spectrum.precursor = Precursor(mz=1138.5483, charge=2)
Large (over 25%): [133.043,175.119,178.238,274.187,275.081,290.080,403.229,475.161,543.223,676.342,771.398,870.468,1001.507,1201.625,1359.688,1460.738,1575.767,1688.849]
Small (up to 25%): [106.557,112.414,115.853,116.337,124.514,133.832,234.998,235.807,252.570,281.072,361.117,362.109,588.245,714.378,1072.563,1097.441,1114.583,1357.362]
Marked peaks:
133.043 imm C(cam)
175.119 y1
274.187 y2
275.081 b3
290.080 internal-C[Carbamidomethyl]E
361.117 internal-C[Carbamidomethyl]EA
403.229 y3
475.161 b5
588.245 b6
714.378 y6
771.398 y7
870.468 y8
1001.507 y9
1114.583 y10
1201.625 y11
1359.688 y13
1460.738 y14
1575.767 y15
1688.849 y16
Potential peptides:
1. GGC[Carbamidomethyl]EAILDTGTSLMVGPVDEVR - 99%
Theoretical neutral mass: 2275.0824 Da | Precursor error: -0.2 ppm | Measured neutral mass: 2275.082 Da

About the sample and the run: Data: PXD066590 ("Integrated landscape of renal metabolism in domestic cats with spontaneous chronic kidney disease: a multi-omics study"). Material from Felis catus was analysed. Experimental condition: material: kidney cortex. The sample was digested using trypsin. The mass spectrometer was Orbitrap Fusion Lumos.